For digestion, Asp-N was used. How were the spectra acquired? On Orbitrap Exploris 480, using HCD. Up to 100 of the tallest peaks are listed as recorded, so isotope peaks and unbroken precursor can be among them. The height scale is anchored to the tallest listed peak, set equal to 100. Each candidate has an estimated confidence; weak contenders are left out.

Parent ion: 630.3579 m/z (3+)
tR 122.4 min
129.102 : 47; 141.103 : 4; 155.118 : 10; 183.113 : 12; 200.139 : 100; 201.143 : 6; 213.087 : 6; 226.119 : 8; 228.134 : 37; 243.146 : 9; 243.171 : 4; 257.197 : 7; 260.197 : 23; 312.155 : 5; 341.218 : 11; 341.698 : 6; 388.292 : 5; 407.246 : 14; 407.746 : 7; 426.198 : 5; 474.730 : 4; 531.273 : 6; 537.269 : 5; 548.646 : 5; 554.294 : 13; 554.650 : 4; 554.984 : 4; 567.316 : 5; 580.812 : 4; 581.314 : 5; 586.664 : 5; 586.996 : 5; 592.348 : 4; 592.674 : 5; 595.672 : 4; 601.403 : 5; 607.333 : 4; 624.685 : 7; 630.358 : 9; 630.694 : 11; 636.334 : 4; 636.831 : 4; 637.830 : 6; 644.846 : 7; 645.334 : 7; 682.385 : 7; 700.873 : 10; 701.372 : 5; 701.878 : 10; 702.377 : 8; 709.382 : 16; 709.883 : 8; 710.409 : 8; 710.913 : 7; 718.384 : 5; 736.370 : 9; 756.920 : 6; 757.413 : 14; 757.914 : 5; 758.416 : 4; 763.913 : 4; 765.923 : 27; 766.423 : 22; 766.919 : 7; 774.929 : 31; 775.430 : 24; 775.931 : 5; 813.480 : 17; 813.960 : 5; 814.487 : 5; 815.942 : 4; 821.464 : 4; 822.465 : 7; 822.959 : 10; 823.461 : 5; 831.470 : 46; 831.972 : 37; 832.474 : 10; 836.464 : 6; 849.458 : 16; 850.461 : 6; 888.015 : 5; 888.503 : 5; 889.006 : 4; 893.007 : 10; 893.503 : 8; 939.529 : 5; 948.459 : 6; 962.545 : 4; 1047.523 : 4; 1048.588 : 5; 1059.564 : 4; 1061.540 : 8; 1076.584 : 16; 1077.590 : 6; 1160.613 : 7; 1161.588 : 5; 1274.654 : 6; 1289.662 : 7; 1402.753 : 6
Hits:
1. NLLEALREHPDVNKKI | 0.99
Mods: none
Formula: C83H141N25O25
Calculated mass: 1888.0530 Da
Precursor mass error: -0.6 ppm
Share of listed intensity explained: 61%
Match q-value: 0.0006
Measured neutral mass: 1888.052 Da
Interpreted peaks:
200.14  a2+
831.47  y14++
831.97  y14++ iso1
228.13  b2+
774.93  y13++
765.92  y13-H2O++
775.43  y13++ iso1
260.20  y2+
766.42  y13-H2O++ iso1
813.48  y7+
1076.58  b9+
407.25  y7++
554.29  internal-PDVNK
341.22  b3+
630.69  parent+++ iso1
822.96  y14-NH3++
832.47  y14++ iso2
243.15  internal-NK
630.36  parent+++
710.41  y12++
766.92  y13-H2O++ iso2
257.20  internal-KK
710.91  y12++ iso1
407.75  y7++ iso1
624.69  parent-NH3+++
682.39  internal-PDVNKK
822.47  y14-H2O++
213.09  internal-PD
1077.59  b9+ iso1
201.14  a2+ iso1
823.46  y14-NH3++ iso1
1048.59  a9+
601.40  y5+
426.20  internal-PDVN
888.02  y15++
939.53  b8+
814.49  y7+ iso1
775.93  y13++ iso2
388.29  y3+
312.16  internal-PDV
592.35  y15+++
554.65  y14+++
243.17  y2-NH3+
554.98  y14+++ iso1
1059.56  b9-NH3+